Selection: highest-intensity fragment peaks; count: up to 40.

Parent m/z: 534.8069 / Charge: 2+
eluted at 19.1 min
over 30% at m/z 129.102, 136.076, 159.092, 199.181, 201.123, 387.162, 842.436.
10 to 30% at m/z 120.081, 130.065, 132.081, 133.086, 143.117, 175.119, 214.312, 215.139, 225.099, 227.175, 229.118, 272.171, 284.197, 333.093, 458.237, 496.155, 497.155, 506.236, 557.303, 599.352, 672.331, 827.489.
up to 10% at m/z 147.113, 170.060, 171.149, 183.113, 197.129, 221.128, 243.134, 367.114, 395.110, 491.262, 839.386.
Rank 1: LIGIDVGEPR, 99%
Explained intensity: 28%; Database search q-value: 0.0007; Observed mass: 1067.599 Da; Order not shown by the fragments: G7-E8
Assigned peaks: 175.12 y1 | 199.18 a2 | 227.18 b2 | 272.17 y2 | 284.20 b3 | 458.24 y4 | 557.30 y5 | 672.33 y6 | 842.44 y8

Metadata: The protease here was trypsin. The instrument in this experiment was Q Exactive HF; ions were fragmented by HCD.